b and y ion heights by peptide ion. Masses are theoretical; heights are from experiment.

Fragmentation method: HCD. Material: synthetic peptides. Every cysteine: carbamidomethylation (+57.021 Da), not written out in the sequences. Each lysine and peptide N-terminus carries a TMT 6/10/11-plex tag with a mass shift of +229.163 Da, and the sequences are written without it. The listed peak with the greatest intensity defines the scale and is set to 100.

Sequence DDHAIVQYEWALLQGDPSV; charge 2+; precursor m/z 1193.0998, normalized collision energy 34
205.118	9	y2+
302.171	58	y3+
345.197	6	b1+
417.198	5	y4+
460.224	18	b2+
474.219	3	y5+
597.283	16	b3+
602.278	6	y6+
650.822	100	b9++
668.320	36	b4+
715.362	7	y7+
743.862	47	b10++
779.380	91	b11++
781.404	47	b5+
835.922	10	b12++
880.473	40	b6+
892.464	2	b13++
1008.531	28	b7+
1171.594	13	b8+
1300.637	21	b9+
1486.716	7	b10+
1557.754	12	b11+
1670.838	5	b12+
1783.922	2	b13+

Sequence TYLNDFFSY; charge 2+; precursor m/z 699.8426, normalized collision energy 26
182.081	17	y1+
269.113	40	y2+
331.218	1	b1+
416.182	5	y3+
494.281	6	b2+
607.365	11	b3+
721.408	10	b4+
836.435	84	b5+
983.504	100	b6+
1130.572	58	b7+
1217.604	8	b8+

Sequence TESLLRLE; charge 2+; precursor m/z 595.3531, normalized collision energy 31
148.060	5	y1+
261.145	14	y2+
331.218	9	b1+
417.246	5	y3+
460.260	20	b2+
465.285	100	b6++
521.827	35	b7++
530.330	9	y4+
547.292	20	b3+
643.414	4	y5+
660.377	60	b4+
730.446	26	y6+
773.461	32	b5+
859.488	19	y7+

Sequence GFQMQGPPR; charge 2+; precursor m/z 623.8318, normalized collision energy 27
175.119	47	y1+
287.192	25	b1+
369.224	33	y3+
426.246	41	y4+
434.260	17	b2+
554.305	14	y5+
562.319	44	b3+
685.345	26	y6+
693.359	34	b4+
813.404	15	y7+
821.418	73	b5+
878.439	100	b6+
960.472	12	y8+
1072.545	9	b8+

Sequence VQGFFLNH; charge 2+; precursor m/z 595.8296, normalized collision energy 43
156.077	99	y1+
270.120	14	y2+
329.239	32	b1+
383.204	2	y3+
457.297	30	b2+
514.319	65	b3+
661.387	100	b4+
808.456	52	b5+
921.540	8	b6+
1035.583	4	b7+

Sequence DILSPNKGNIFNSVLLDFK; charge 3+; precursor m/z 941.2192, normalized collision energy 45
345.197	100	b1+
376.276	26	y1+
458.281	45	b2+
523.344	55	y2+
571.365	36	b3+
613.879	4	b7++
638.371	16	y3+
642.390	6	b8++
658.397	26	b4+
699.411	28	b9++
751.455	12	y4+
755.953	6	b10++
829.488	3	b11++
864.539	9	y5+
869.493	6	b6+
886.509	10	b12++
930.025	3	b13++
963.608	4	y6+
1050.640	3	y7+
1164.683	2	y8+
1223.691	2	b18++
1311.751	2	y9+
1397.815	2	b9+

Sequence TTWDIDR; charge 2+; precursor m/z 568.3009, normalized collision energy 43
175.119	100	y1+
290.146	7	y2+
331.218	15	b1+
403.230	48	y3+
432.266	16	b2+
518.257	5	y4+
618.345	5	b3+
704.336	3	y5+
733.372	42	b4+
805.384	4	y6+
846.456	1	b5+
961.483	5	b6+

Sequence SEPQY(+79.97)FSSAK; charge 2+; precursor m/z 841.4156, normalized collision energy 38
317.202	38	b1+
376.276	39	y1+
446.245	100	b2+
447.313	18	y2+
534.345	17	y3+
543.298	4	b3+
618.797	9	y8++
621.377	20	y4+
671.356	11	b4+
768.445	15	y5+
914.386	6	b5+
1011.475	5	y6+
1061.454	3	b6+
1235.518	1	b8+
1236.586	21	y8+
1306.555	1	b9+
1365.629	1	y9+

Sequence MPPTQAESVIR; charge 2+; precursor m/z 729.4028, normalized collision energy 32
175.119	17	y1+
288.203	2	y2+
361.211	80	b1+
387.271	1	y3+
458.263	5	b2+
474.303	13	y4+
500.775	8	y9++
549.301	69	y10++
603.346	2	y5+
656.364	3	b4+
674.383	5	y6+
784.422	5	b5+
802.442	4	y7+
855.460	2	b6+
903.489	4	y8+
984.502	5	b7+
1000.542	15	y9+
1071.534	4	b8+
1097.595	100	y10+
1170.603	4	b9+
1283.687	5	b10+

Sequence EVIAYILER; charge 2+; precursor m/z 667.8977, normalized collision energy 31
175.119	61	y1+
304.162	5	y2+
359.213	35	b1+
417.246	4	y3+
458.281	28	b2+
530.330	4	y4+
571.365	29	b3+
642.402	55	b4+
693.393	12	y5+
764.430	26	y6+
805.466	100	b5+
877.514	38	y7+
918.550	71	b6+
976.583	55	y8+
1031.634	30	b7+
1160.676	36	b8+

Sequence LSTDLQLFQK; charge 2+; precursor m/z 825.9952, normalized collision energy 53
343.254	42	b1+
376.276	19	y1+
430.286	22	b2+
504.334	8	y2+
531.334	9	b3+
646.361	100	b4+
651.403	5	y3+
759.445	11	b5+
764.487	2	y4+
887.504	8	b6+

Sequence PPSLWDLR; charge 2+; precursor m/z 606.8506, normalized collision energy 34
175.119	18	y1+
288.203	100	y2+
327.223	1	b1+
403.230	1	y3+
511.308	5	b3+
624.392	12	b4+
789.425	1	y6+
810.471	4	b5+
886.478	11	y7+
925.498	62	b6+